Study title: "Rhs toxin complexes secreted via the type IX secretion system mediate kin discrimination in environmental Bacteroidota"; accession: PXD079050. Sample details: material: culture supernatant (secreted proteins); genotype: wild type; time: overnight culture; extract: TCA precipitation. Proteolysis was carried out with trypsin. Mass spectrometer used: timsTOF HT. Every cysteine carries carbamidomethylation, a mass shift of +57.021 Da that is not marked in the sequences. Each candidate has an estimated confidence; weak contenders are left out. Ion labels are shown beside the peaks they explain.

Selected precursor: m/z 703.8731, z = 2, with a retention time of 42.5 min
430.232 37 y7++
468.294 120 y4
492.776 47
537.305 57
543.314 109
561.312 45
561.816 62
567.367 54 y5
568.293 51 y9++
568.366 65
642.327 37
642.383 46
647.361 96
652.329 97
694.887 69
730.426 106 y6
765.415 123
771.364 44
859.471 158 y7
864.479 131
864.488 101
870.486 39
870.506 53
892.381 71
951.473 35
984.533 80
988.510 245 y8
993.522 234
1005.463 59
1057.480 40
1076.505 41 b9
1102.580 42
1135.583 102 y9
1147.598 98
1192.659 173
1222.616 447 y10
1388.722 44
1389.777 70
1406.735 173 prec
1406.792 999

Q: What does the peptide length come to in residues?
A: 12 residues.

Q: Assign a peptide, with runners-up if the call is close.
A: AISFEEYVHIAK - 0.99
Probably mixed in: LTAKEVIDNYLK (2+, m/z 703.90): y4 537.305, b5 543.314, b6 642.383, y5 652.329, y6 765.415, y7 864.488, b9 984.533, y8 993.522, b10 1147.598, y10 1192.659